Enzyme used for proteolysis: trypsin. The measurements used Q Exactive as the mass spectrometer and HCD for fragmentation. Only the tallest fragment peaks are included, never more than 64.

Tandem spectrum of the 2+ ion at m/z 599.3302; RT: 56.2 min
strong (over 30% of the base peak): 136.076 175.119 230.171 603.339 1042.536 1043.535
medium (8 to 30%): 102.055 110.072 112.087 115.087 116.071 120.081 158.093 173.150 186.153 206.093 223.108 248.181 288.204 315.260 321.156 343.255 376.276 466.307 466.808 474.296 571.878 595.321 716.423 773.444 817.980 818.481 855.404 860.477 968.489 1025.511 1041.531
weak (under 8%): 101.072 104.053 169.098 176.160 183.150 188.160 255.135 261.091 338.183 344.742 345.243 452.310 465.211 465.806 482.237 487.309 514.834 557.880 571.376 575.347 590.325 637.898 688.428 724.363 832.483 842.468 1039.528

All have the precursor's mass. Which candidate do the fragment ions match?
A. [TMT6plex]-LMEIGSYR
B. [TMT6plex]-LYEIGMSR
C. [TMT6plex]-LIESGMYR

Option A.

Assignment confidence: near certain
Annotation: {"175.119": "y1", "338.183": "y2", "482.237": "y4", "595.321": "y5", "724.363": "y6", "855.404": "y7", "343.255": "b1", "474.296": "b2", "603.339": "b3", "716.423": "b4", "773.444": "b5", "860.477": "b6", "158.093": "y1-17", "321.156": "y2-17", "465.211": "y4-17", "842.468": "b6-18", "315.260": "a1", "575.347": "a3", "688.428": "a4", "832.483": "a6", "590.325": "precursor-18^2+", "261.091": "ME internal", "102.055": "E immonium", "104.053": "M immonium", "112.087": "R-17 immonium", "136.076": "Y immonium", "230.171": "whole tag"}